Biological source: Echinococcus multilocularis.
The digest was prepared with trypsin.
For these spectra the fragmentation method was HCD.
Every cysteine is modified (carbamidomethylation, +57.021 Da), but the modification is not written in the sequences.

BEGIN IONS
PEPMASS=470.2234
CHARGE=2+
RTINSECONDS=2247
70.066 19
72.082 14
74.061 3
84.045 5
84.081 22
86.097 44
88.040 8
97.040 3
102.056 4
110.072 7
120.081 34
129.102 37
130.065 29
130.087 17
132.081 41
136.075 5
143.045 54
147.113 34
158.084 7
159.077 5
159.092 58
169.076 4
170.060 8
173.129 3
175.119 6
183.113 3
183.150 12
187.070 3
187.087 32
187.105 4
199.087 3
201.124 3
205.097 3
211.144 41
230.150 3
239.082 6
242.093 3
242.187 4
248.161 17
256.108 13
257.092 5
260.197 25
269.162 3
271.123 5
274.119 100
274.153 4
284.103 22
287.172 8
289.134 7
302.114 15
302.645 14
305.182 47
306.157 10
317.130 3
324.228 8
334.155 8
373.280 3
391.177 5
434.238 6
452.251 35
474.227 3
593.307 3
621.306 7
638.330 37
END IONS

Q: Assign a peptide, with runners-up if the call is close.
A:
1. DWWFGTK - 0.99

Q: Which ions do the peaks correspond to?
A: a2+ (274.119); immonium W (159.092); y3+ (305.182); y5+ (638.330); y1-H2O+ (129.102); y4+ (452.251); y1+ (147.113); immonium F (120.081); immonium K-NH3 (84.081); b2-H2O+ (284.103); y1-NH3+ (130.087); y2+ (248.161); b2+ (302.114); a1+ (88.040); int(WF) (334.155); y3-H2O+ (287.172); y5-NH3+ (621.306); y4-H2O+ (434.238); int(GT) (159.077); int(WFG) (391.177); y2-H2O+ (230.150); int(FG) (205.097); immonium T (74.061)

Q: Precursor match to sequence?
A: Against the calculated m/z of 470.2216, the error is +3.8 ppm.